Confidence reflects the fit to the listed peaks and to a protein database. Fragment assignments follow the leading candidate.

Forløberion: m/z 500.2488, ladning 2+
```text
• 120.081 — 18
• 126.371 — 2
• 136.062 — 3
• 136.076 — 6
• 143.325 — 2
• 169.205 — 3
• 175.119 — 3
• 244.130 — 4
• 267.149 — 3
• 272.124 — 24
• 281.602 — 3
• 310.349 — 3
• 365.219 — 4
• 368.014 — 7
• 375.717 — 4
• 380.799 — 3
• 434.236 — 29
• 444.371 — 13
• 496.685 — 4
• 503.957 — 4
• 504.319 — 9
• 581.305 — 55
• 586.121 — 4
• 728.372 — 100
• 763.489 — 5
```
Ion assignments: immonium F at 120.081, y1 at 175.119, a3 at 244.130, b3 at 272.124, y4 at 434.236, y5 at 581.305, y6 at 728.372
Matches:
1) DGVFFSTAR	very high
PTMs: none | Chemical formula: C45H66N12O14 | Theoretical neutral mass: 998.4821 Da | Mass error: +0.9 ppm | Matched intensity: 74% | Bond coverage: 4 of 8 | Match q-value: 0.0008

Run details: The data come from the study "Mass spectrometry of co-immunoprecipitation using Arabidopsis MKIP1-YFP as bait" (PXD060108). The biological material was derived from Arabidopsis thaliana. Experimental condition: strain: Col-0; extract: anti-YFP co-immunoprecipitate. Digest: trypsin. Source instrument: Q Exactive. Processing: isotope clusters collapsed and converted to charge 1; other peaks left as measured.